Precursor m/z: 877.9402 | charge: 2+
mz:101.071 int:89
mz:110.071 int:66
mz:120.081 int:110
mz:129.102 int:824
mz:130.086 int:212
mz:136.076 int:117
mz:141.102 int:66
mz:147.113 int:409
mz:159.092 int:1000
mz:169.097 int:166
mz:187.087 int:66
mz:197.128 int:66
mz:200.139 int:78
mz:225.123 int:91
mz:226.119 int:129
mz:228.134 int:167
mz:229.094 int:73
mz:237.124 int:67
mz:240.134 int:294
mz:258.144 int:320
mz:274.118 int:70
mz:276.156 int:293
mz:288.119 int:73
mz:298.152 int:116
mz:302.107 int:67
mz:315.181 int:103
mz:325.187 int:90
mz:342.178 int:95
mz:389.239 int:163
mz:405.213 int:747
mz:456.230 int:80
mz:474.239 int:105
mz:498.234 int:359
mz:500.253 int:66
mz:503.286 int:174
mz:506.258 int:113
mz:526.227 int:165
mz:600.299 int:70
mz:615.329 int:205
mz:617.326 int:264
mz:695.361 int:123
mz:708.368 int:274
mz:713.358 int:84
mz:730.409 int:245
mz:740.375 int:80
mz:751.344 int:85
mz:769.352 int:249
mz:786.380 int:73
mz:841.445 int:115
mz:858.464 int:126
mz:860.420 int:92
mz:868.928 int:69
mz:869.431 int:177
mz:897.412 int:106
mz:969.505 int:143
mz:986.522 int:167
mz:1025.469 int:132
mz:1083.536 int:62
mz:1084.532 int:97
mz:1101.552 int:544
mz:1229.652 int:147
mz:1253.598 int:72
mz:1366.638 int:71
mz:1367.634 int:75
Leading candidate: (-17.03)-QLDWKDQQLNNLEK, almost certain, 99%
Molecular formula: C77H119N21O26 | Error: +1.3 ppm | Bonds covered: 12 of 13 | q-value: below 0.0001 | Species: Mus musculus | Precursor neutral mass: 1753.866 Da
Labelled peaks: y1 147.113 | y2 276.156 | y3 389.239 | y4 503.286 | y5 617.326 | y6 730.409 | y7 858.464 | y8 986.522 | y9 1101.552 | y10 1229.652 | y10^2 615.329 | y11^2 708.368 | b2 225.123 | b4 526.227 | b6 769.352 | b7 897.412 | b8 1025.469 | b11 1366.638 | y1-H2O 129.102 | y1-NH3 130.086 | y2-H2O 258.144 | y5-NH3 600.299 | y7-NH3 841.445 | y8-NH3 969.505 | y9-H2O 1083.536 | y9-NH3 1084.532 | b6-H2O 751.344 | a2 197.128 | a4 498.234 | prec-H2O^2 868.928 | prec-NH3^2 869.431 | int(LN-CO) 200.139 | int(LN) 228.134 | int(NN) 229.094 | int(WK) 315.181 | int(LNN) 342.178 | imm(Q) 101.071 | imm(W) 159.092 | b11 M+1 1367.634

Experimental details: The specimen is from Mus musculus. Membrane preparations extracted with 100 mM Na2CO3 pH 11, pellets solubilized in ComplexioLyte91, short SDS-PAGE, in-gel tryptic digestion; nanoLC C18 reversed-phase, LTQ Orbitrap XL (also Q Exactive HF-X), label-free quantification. Digestion: trypsin.